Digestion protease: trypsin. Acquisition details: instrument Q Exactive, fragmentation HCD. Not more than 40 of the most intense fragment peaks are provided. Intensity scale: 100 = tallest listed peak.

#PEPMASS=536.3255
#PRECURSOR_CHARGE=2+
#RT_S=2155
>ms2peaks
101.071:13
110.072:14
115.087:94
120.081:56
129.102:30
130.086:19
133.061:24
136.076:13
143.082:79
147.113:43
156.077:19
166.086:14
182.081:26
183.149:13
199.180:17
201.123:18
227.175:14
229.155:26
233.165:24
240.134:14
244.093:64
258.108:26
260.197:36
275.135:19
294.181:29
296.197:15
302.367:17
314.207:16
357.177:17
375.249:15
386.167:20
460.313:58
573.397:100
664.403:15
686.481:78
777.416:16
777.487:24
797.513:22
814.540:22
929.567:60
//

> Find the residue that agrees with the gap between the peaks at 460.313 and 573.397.
Observed 113.084, residue mass 113.084, matched to leucine or isoleucine (L/I).

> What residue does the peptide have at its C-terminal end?
Lysine [K].

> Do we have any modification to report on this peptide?
Yes, it is modified: deamidation on N3.

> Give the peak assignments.
| m/z | ion |
|---|---|
| 147.113 | y1 |
| 260.197 | y2 |
| 460.313 | y4 |
| 573.397 | y5 |
| 686.481 | y6 |
| 814.540 | y7 |
| 929.567 | y8 |
| 143.082 | b2 |
| 258.108 | b3 |
| 386.167 | b4 |
| 129.102 | y1-H2O |
| 130.086 | y1-NH3 |
| 797.513 | y7-NH3 |
| 115.087 | a2 |
| 199.180 | II-CO internal |
| 201.123 | IS internal |
| 227.175 | II internal |
| 244.093 | N(+0.98)Q internal |
| 296.197 | IIS-H2O internal |
| 314.207 | IIS internal |
| 357.177 | N(+0.98)QI internal |
| 101.071 | Imm-Q |

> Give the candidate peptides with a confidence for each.
AAN(+0.98)QIISILK, probability 99%

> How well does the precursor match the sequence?
Theoretical m/z = 536.3241, thus error = +2.7 ppm.